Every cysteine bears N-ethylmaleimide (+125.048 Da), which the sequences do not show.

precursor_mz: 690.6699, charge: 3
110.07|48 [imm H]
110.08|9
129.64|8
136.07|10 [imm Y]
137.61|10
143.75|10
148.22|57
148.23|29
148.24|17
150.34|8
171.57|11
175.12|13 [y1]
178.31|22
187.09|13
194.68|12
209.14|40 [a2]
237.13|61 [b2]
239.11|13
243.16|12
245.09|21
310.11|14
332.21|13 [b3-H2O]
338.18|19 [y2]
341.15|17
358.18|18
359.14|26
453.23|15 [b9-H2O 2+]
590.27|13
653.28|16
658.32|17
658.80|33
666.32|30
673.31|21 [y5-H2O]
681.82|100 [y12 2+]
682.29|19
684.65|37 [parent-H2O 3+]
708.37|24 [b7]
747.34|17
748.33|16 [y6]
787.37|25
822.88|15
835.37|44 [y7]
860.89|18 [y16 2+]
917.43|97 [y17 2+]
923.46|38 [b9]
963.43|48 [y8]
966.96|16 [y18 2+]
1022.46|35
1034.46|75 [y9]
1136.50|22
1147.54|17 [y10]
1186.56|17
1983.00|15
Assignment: HVLTAEGSQIAQSGSHEYR
Reliability: 99%
Modified residues: none; Error: -2.3 ppm; Share of listed intensity explained: 56%; Bonds covered: 11 of 18; Cleavage: one end was not made by the enzyme

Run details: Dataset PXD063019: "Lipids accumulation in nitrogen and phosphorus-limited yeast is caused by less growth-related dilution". Organisms in this study: Yarrowia lipolytica and Rhodotorula toruloides. Conditions of this sample: strain: IFO0880; material: cells; method: label-free data-dependent acquisition, Orbitrap Fusion Lumos. Proteins were cut into peptides with trypsin. Peptide fragmentation: HCD.